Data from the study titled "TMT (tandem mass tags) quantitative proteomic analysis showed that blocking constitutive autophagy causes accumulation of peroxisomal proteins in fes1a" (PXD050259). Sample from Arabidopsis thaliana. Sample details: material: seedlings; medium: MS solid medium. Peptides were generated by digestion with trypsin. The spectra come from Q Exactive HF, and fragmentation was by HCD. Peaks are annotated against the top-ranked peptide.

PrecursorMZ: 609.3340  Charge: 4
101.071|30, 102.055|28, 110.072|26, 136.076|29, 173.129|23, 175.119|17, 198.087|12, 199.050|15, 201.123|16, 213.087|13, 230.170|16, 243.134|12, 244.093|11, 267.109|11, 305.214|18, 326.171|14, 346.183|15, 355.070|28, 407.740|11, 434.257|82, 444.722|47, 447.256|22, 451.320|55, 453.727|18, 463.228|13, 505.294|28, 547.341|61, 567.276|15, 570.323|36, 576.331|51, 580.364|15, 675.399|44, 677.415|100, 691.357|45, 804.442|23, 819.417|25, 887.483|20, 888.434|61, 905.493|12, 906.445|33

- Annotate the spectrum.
  451.320 → y1 +K(tmtpro)
580.364 → y2 +E
677.415 → y3 +P
407.740 → y4++ +H
570.323 → y7++ +PVE
434.257 → b1 +(tmtpro)-E
547.341 → b2 +L
675.399 → b3 +Q
804.442 → b4 +E
905.493 → b5 +T
887.483 → b5-H2O
173.129 → internal-TV-CO
201.123 → internal-TV
267.109 → internal-EH
326.171 → internal-PVE
463.228 → internal-PVEH
101.071 → immonium Q
102.055 → immonium E
110.072 → immonium H
136.076 → immonium Y
305.214 → tag ion

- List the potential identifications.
  1. (tmtpro)-ELQETVQYPVEHPEK(tmtpro) (prob. 99%)

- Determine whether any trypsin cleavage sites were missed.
  The peptide contains none.

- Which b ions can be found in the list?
  b1, b2, b3, b4 and b5.

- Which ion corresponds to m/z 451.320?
  m/z 451.320 is assigned as y1, that is, the last residue (K), charge 1+.

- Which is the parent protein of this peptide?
  Cell division control protein 48 homolog A (CDC48A, P54609), residues 491 to 505; the same sequence is also encoded elsewhere (other genes: 7).